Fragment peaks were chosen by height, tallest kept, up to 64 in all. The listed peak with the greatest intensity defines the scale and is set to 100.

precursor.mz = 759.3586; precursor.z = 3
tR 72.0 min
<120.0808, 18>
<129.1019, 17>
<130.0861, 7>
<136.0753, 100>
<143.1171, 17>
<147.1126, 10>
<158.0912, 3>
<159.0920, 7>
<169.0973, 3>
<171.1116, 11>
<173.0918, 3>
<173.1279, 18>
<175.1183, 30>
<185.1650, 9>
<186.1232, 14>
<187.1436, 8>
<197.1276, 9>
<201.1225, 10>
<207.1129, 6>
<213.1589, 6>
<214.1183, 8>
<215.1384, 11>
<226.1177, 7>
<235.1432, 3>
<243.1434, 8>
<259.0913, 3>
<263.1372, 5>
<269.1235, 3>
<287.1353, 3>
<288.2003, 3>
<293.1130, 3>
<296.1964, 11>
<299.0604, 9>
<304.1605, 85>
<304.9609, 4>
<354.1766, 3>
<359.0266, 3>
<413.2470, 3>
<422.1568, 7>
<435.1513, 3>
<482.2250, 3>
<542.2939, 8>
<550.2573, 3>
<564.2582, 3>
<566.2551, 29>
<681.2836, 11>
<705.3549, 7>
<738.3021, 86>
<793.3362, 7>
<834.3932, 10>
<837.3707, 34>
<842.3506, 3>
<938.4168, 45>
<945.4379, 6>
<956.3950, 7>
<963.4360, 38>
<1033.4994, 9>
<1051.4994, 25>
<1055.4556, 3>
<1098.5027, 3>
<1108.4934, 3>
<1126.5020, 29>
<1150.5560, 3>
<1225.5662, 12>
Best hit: AVNKEYEEYVLTVGDFDER (0.99)
Mods: none
Elemental formula: C101H150N24O36
Precursor error: -4.6 ppm
Bond coverage: 15 of 18
Protein's organism: Mus musculus
Neutral mass: 2275.054 Da
Marked peaks:
y1	175.1183
y2	304.1605
y4	566.2551
y5	681.2836
y6	738.3021
y7	837.3707
y8	938.4168
y9	1051.4994
y10	1150.5560
b2	171.1116
b4	413.2470
b5	542.2939
b6	705.3549
b7	834.3932
b8	963.4360
b8++	482.2250
b9	1126.5020
b10	1225.5662
y1-NH3	158.0912
y2-NH3	287.1353
y9-H2O	1033.4994
b5-NH3++	263.1372
b8-H2O	945.4379
b9-H2O	1108.4934
a2	143.1171
a9	1098.5027
internal-TV-CO	173.1279
internal-VL-CO	185.1650
internal-VN-CO	186.1232
internal-LT-CO	187.1436
internal-LT-H2O	197.1276
internal-TV	201.1225
internal-VL	213.1589
internal-VN	214.1183
internal-LT	215.1384
internal-NK	243.1434
internal-EE	259.0913
internal-EY	293.1130
internal-EYE	422.1568
internal-GDFD	435.1513
immonium F	120.0808
immonium Y	136.0753

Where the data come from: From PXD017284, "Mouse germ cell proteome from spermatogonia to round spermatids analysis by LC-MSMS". Biological source: Mus musculus. The sample: material: male germ cells; fraction: fraction 1. The protease here was trypsin. The instrument in this experiment was Q Exactive HF; ions were fragmented by HCD.